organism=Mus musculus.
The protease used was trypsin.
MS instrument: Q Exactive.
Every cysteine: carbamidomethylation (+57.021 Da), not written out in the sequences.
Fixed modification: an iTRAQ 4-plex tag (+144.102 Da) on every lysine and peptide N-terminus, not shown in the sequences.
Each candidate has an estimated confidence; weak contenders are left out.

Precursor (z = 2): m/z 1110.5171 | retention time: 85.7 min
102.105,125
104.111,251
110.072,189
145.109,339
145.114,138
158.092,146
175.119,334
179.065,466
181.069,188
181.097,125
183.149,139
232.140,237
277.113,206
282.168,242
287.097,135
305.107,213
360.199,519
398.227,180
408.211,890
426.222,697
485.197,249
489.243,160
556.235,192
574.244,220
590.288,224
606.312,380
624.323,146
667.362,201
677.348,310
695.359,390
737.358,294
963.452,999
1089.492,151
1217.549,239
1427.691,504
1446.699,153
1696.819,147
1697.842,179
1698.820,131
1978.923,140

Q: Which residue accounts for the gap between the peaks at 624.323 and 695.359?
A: Peak-to-peak difference 71.036; matches alanine (A), residue mass 71.037.

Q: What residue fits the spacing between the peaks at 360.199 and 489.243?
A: Between the peaks lies a gap of 129.044, matching glutamate (E), for which the residue mass is 129.043.

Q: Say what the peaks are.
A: y1+ +R = 175.119, y2+ +G = 232.140, y3+ +Q = 360.199, y4+ +E = 489.243, y5+ +T = 590.288, y6+ +F = 737.358, y8+ +PE = 963.452, b1+ +H = 282.168, b3+ +GS = 426.222, b5+ +PT = 624.323, b6+ +A = 695.359, y1-NH3+ = 158.092, y10-H3PO4+ = 1089.492, y12-H3PO4+ = 1217.549, y14-H3PO4+ = 1427.691, y17-H3PO4+ = 1696.819, b3-H2O+ = 408.211, b5-H2O+ = 606.312, b6-H2O+ = 677.348, a3+ = 398.227, a6+ = 667.362, imm H = 110.072, intact tag = 145.109

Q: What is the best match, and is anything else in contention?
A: HGSPTAPIGAGS(ph)PEFTEQGR (0.99)

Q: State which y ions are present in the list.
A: y1, y2, y3, y4, y5, y6 and y8.

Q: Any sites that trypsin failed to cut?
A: No.

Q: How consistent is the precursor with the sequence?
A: Theoretical m/z 1110.5138; mass error +3.0 ppm.

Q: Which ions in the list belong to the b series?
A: b1, b3, b5 and b6.